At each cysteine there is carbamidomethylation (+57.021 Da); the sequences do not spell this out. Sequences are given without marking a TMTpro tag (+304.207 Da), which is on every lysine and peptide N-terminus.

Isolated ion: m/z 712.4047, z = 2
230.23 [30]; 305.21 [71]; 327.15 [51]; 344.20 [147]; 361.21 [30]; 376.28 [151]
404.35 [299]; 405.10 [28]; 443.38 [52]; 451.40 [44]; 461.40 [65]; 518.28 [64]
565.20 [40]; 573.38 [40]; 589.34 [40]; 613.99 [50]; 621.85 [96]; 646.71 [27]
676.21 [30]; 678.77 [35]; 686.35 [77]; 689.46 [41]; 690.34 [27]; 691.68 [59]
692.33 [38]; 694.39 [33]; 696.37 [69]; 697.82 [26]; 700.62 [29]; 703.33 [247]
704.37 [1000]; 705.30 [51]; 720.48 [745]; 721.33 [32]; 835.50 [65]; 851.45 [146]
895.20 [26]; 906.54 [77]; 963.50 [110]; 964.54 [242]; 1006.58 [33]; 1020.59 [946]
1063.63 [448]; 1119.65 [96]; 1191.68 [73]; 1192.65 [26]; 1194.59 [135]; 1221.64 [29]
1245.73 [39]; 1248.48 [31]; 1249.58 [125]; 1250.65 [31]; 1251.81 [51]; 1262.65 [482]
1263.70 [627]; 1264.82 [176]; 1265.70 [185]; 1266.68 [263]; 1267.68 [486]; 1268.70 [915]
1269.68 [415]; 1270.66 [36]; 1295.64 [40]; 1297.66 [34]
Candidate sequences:
* VGGADFLVWR [very strong, 99%]
PTMs: only the fixed ones; Monoisotopic mass: 1422.7944 Da; Backbone bonds with an ion: 9 of 9; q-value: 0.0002; Order not fixed by the main ion series: none
Assignments: 344.20: y2-NH3, 361.21: y2, 376.28: a1, 404.35: b1, 461.40: b2, 518.28: b3, 573.38: y4, 589.34: b4, 686.35: b5-H2O, 704.37: b5, 705.30: b5 iso1, 720.48: y5, 721.33: y5 iso1, 835.50: y6, 851.45: b6, 906.54: y7, 963.50: y8, 964.54: b7, 1020.59: y9, 1063.63: b8, 1249.58: b9, 1250.65: b9 iso1

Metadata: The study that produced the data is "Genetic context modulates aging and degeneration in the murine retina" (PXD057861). Sample organism: Mus musculus. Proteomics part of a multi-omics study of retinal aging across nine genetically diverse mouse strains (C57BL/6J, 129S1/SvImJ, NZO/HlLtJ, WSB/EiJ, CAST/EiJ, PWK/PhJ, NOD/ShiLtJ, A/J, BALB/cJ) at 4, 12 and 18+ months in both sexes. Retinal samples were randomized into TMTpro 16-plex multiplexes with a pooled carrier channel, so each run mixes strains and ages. Sample conditions: material: retina; mixed conditions: nine mouse strains at 4, 12 and 18 months, both sexes, plus pooled carrier channel. Proteins were cut into peptides with trypsin. Run on Orbitrap Eclipse, fragmented with CID. Fragments were measured at unit resolution, so match them within 0.5 m/z.